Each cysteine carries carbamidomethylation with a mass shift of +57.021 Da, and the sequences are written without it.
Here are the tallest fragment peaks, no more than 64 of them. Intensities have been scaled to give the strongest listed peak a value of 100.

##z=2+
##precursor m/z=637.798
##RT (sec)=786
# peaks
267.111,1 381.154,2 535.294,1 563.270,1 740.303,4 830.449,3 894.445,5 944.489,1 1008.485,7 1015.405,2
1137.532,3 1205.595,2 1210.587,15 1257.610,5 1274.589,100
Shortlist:
1) HENPFDM[Oxidation]QIK (confidence 99%)
PTMs: oxidation on M7 | Formula: C55H83N15O18S | Calculated monoisotopic mass: 1273.5761 Da | Matched intensity: 85% | Bonds covered: 5 of 9 | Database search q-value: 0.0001 | Source protein: Ras-related protein Rab-1 (AM587_10017679, W2GLB2) | Residues the ladder does not order: P4-D6, M7-Q8, I9-K10
Fragment annotation: 1274.589 = prec, 1008.485 = y8, 894.445 = y7, 740.303 = b6, 830.449 = y7-64, 1137.532 = y9, 381.154 = b3, 1015.405 = b8, 944.489 = y8-64, 535.294 = y4, 267.111 = b2

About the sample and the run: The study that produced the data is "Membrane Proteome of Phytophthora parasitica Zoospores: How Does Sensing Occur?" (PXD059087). The sample was sourced from Phytophthora nicotianae. Sample conditions: material: zoospore flagella membrane fraction; time: zoospore stage; medium: V8 liquid medium, then 2% water agar for 7 days, zoospores released in water; extract: membrane-enriched (Mem-PER), SDS-PAGE gel band in-gel tryptic digest. For digestion, trypsin was used. Instrument: timsTOF Pro.